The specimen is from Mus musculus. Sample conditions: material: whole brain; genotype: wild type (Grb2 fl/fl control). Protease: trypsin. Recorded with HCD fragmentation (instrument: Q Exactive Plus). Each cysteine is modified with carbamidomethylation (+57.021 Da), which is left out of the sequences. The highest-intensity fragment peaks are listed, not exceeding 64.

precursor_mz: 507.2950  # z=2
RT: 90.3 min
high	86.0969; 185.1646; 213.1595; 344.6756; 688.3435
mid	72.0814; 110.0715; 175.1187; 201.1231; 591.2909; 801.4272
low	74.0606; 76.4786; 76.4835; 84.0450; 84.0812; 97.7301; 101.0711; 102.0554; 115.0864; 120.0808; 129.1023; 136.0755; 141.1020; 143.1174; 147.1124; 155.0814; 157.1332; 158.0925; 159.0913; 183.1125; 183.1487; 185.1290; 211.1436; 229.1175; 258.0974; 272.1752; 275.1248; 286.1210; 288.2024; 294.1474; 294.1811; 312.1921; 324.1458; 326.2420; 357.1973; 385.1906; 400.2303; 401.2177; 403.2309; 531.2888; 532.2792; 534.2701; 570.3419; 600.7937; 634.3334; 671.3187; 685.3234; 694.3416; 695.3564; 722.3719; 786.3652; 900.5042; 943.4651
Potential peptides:
- LVLPGMVER, probability 0.70
- IVLPGMVER, probability 0.30
Observed mass: 1012.575 Da
Identified fragments, assuming the first: 72.08 [imm V], 84.05 [imm E-H2O], 86.10 [imm L/I], 102.06 [imm E], 155.08 [internal PG], 158.09 [y1-NH3], 175.12 [y1], 183.15 [internal LP-CO], 185.16 [a2], 201.12 [internal VE-CO], 211.14 [internal LP], 213.16 [b2], 229.12 [internal VE], 286.12 [internal PGM], 326.24 [b3], 344.68 [y6++], 385.19 [internal PGMV], 401.22 [y7++], 403.23 [y3], 534.27 [y4], 591.29 [y5], 671.32 [y6-NH3], 688.34 [y6], 801.43 [y7], 900.50 [y8]